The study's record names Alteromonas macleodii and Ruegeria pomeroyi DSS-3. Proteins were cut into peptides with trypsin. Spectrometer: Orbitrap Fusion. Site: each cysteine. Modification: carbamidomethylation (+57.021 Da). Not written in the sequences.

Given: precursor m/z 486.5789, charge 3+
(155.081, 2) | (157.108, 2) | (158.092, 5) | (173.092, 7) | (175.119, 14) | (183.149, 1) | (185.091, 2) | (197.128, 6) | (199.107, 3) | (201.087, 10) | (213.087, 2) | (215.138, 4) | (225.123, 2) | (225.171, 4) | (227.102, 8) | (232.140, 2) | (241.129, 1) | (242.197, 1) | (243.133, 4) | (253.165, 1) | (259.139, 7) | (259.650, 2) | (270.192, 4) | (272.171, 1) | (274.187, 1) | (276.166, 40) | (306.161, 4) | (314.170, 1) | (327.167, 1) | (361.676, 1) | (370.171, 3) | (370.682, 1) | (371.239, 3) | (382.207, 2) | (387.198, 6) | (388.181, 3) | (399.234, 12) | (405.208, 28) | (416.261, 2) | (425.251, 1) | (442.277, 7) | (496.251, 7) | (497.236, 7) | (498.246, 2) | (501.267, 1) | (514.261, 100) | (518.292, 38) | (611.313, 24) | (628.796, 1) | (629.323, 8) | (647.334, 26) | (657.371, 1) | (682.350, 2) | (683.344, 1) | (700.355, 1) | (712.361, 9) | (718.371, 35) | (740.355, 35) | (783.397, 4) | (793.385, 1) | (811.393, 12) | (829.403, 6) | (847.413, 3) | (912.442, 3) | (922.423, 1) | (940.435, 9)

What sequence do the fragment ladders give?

The uncharged mass of the precursor at m/z 486.5789 (3+) is 1456.715 Da.

y series, reading in from the C-terminus, initial value water plus a proton (19.018):
y1 175.119: +156.101 = R
y2 276.166: +101.047 = T
y3 405.208: +129.042 = E
y4 518.292: +113.084 = L/I
y5 647.334: +129.042 = E
y6 718.371: +71.037 = A
y7 847.413: +129.042 = E
Interval from the last y ion to the full peptide (MH+): 610.31 = an unread stretch

b series, read from the N-terminus, starting from a proton (1.007):
b2 270.192: +269.185 = maybe L/I + R; order not shown
b3 399.234: +129.042 = E
b4 514.261: +115.027 = D
b5 611.313: +97.052 = P
b6 740.355: +129.042 = E
b7 811.393: +71.038 = A
b8 940.435: +129.042 = E

Result: [gap 269.185]EDPEAELETR, incomplete where a mass is shown. Each L may be isoleucine.

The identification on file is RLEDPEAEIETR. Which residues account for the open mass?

269.185: RL, 269.185 by calculation
Its calculated mass is 1456.716 Da, and the precursor gives 1456.715.

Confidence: very strong, 99%
Assigned peaks: y1-18 157.108, y1-17 158.092, internal EA-28 173.092, y1 175.119, internal DP-28 185.091, internal PE-28 199.107, internal EA 201.087, internal DP 213.087, internal LE-28 215.138, internal LE-18 225.123, internal PE 227.102, a2 242.197, internal LE 243.133, b2-17 253.165, y2-17 259.139, y4(2+) 259.650, b2 270.192, y2 276.166, b5(2+) 306.161, internal AEI 314.170, b6-18(2+) 361.676, b6(2+) 370.682, a3 371.239, b3-17 382.207, y3-18 387.198, y3-17 388.181, b3 399.234, y3 405.208, b4-18 496.251, b4-17 497.236, y4-17 501.267, b4 514.261, y4 518.292, b5 611.313, y5-18 629.323, y5 647.334, y6-18 700.355, a6 712.361, y6 718.371, b6 740.355, a7 783.397, b7-18 793.385, b7 811.393, y7-18 829.403, y7 847.413, a8 912.442, b8-18 922.423, b8 940.435